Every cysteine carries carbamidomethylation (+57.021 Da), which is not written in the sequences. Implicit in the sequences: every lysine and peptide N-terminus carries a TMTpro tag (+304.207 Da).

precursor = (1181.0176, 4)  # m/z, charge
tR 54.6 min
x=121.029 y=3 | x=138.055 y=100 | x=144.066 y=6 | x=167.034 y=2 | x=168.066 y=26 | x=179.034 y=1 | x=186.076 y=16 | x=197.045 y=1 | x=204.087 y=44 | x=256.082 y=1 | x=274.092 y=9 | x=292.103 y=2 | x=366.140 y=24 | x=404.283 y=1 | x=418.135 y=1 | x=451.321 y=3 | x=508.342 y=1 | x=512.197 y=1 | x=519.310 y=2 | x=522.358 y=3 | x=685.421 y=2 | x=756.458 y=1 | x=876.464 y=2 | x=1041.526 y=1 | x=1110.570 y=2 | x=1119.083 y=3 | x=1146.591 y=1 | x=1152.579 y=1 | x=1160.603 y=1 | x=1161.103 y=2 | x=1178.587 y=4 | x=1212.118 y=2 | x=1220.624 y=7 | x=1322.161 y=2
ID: VDLEDFENNTAYAK carrying about 2483 Da of N-glycan of unsettled composition, taking the precursor as the M+1 isotope peak
P(correct): 0.90
Peaks accounted for:
  138.055 ox HexNAc fragment
  144.066 ox HexNAc fragment
  168.066 ox HexNAc-2H2O
  186.076 ox HexNAc-H2O
  204.087 ox HexNAc
  366.140 ox HexHexNAc
  404.283 b1
  451.321 y1
  512.197 ox HexHexNAcFuc
  519.310 b2
  522.358 y2
  685.421 y3
  756.458 y4
  876.464 b5
  1119.083 Y0 2+
  1152.579 b7
  1220.624 Y1 2+
  1322.161 Y2 2+

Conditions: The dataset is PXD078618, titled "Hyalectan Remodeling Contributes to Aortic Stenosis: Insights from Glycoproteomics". Origin (species): Homo sapiens. Sample details: material: aortic valve leaflet; extract: guanidine HCl extract, glycopeptide enriched (HILIC-Z); multiplexed groups: control valve, noncalcified and calcified regions of diseased valve, pooled reference. The digesting enzyme was trypsin. The fragmentation method was HCD, and the measurements were made on Orbitrap Ascend.